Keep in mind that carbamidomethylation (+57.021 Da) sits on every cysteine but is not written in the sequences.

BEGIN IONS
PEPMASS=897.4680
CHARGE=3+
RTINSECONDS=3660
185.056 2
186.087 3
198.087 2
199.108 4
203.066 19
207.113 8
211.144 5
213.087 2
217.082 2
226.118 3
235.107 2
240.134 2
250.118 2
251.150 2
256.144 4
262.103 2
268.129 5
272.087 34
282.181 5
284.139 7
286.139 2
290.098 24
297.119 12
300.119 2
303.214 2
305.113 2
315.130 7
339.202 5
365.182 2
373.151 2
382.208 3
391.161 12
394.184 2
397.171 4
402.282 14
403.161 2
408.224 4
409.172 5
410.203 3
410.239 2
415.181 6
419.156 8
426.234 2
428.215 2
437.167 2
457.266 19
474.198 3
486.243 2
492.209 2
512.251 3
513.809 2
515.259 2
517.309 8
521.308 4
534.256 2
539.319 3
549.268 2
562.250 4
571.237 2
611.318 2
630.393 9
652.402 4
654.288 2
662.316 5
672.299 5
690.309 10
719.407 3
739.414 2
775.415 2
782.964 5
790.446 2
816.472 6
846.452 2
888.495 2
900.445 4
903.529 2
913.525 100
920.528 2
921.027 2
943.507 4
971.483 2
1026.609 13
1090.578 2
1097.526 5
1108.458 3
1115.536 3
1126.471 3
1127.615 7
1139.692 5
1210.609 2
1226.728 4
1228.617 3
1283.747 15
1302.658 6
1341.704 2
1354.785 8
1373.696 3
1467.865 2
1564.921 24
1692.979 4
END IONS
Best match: SDSFPTSEFGAPLAGSLIPWIDVKR
How sure: firm
Modifications: none
Error: +2.6 ppm
Neutral mass: 2689.382 Da
Order taken from the database: S1-D2, P5-E8, G10-A11, K24-R25
Explained peaks:
- b2-H2O, 185.056
- int(PT), 199.108
- b2, 203.066
- int(SF-CO), 207.113
- int(PL), 211.144
- int(SE), 217.082
- int(GAP), 226.118
- int(SF), 235.107
- int(PW-CO), 256.144
- a3, 262.103
- int(PTS-H2O), 268.129
- b3-H2O, 272.087
- int(APL), 282.181
- int(PW), 284.139
- int(PTS), 286.139
- b3, 290.098
- y2, 303.214
- int(GAPL), 339.202
- y3, 402.282
- a4, 409.172
- int(PTSE), 415.181
- b4-H2O, 419.156
- int(PLAGS), 426.234
- b4, 437.167
- y7++, 457.266
- int(PWID), 512.251
- y8++, 513.809
- y4, 517.309
- int(PLAGSL), 539.319
- int(PTSEF), 562.250
- int(PWIDV), 611.318
- y5, 630.393
- int(PWIDVK), 739.414
- y14++, 782.964
- y6, 816.472
- y7, 913.525
- y17++, 920.528
- y17++ isotope, 921.027
- y8, 1026.609
- b11-H2O, 1108.458
- b11, 1126.471
- y21++, 1127.615
- y9, 1139.692
- y10, 1226.728
- y11, 1283.747
- y12, 1354.785
- y13, 1467.865
- y14, 1564.921
- y16, 1692.979
Looks chimeric with: EGQILFTYLHLAPDFPQTEDLIK, 3+, precursor 896.80. Ions: b3 315.130, b4 428.215, y7 846.452, y8 943.507, y9 1090.578, y11 1302.658, y12 1373.696

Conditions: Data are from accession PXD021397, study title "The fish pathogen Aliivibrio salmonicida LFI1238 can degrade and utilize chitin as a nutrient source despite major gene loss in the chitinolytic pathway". Sample from Aliivibrio salmonicida LFI1238. Recorded for this sample: strain: LFI1238; medium: minimal medium with 1% beta-chitin as sole carbon source; time: mid-exponential phase. Proteolytic enzyme: trypsin. Measured on Q Exactive (HCD).